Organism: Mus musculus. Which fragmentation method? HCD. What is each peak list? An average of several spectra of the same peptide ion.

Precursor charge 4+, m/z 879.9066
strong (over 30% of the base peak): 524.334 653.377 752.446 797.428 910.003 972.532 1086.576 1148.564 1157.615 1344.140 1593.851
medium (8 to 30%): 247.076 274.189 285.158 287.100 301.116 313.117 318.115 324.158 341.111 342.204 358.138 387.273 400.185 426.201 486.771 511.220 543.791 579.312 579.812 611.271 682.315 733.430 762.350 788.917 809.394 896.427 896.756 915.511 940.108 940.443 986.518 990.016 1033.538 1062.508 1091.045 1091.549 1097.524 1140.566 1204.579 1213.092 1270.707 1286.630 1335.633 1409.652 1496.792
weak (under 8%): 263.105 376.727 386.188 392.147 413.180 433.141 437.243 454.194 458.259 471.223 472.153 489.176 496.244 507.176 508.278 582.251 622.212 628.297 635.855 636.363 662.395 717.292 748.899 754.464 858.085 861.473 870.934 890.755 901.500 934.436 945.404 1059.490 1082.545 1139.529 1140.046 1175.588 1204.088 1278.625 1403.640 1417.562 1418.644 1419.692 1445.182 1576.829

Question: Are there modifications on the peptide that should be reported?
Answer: Yes. On the peptide: carbamidomethylation on C15.

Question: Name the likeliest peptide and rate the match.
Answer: VELGNDAMDFEDDSC[Carbamidomethyl]PKPPEIANGYVEHLVR
Confidence: very high

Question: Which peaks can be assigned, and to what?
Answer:
| m/z | ion |
|---|---|
| 247.076 | internal MD |
| 263.105 | internal DF |
| 274.189 | y2 |
| 285.158 | internal LGN |
| 287.100 | internal GND |
| 301.116 | internal NDA |
| 318.115 | internal DAM |
| 324.158 | internal PPE |
| 342.204 | b3 |
| 358.138 | internal GNDA |
| 376.727 | y6(2+) |
| 386.188 | internal C[Carbamidomethyl]PK |
| 387.273 | y3 |
| 392.147 | internal DFE |
| 400.185 | internal LGND |
| 433.141 | internal DAMD |
| 437.243 | internal PPEI |
| 458.259 | y7(2+) |
| 486.771 | y8(2+) |
| 496.244 | b5-NH3 |
| 507.176 | internal DFED |
| 508.278 | internal PPEIA |
| 524.334 | y4 |
| 543.791 | y9(2+) |
| 579.312 | y10(2+) |
| 579.812 | y10(2+)+i |
| 611.271 | b6-NH3 |
| 628.297 | b6 |
| 635.855 | y11(2+) |
| 636.363 | y11(2+)+i |
| 653.377 | y5 |
| 662.395 | internal PKPPEI |
| 682.315 | b7-NH3 |
| 748.899 | y13(2+) |
| 752.446 | y6 |
| 788.917 | y14-NH3(2+) |
| 797.428 | y14(2+) |
| 858.085 | y22(3+) |
| 861.473 | y15(2+) |
| 896.427 | y23(3+) |
| 896.756 | y23(3+)+i |
| 910.003 | y16(2+) |
| 915.511 | y7 |
| 940.108 | y24(3+) |
| 940.443 | y24(3+)+i |
| 945.404 | b9 |
| 972.532 | y8 |
| 990.016 | y17(2+) |
| 1033.538 | y18(2+) |
| 1082.545 | y19-NH3(2+) |
| 1086.576 | y9 |
| 1091.045 | y19(2+) |
| 1091.549 | y19(2+)+i |
| 1140.046 | y20-NH3(2+) |
| 1140.566 | y20-NH3(2+)+i |
| 1148.564 | y20(2+) |
| 1157.615 | y10 |
| 1204.088 | y21-H2O(2+) |
| 1204.579 | y21-NH3(2+) |
| 1213.092 | y21(2+) |
| 1270.707 | y11 |
| 1286.630 | y22(2+) |
| 1344.140 | y23(2+) |
| 1409.652 | y24(2+) |
| 1445.182 | y25(2+) |
| 1496.792 | y13 |
| 1576.829 | y14-NH3 |
| 1593.851 | y14 |

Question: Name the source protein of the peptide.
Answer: Haptoglobin (Hp, Q61646), residues 19 to 49.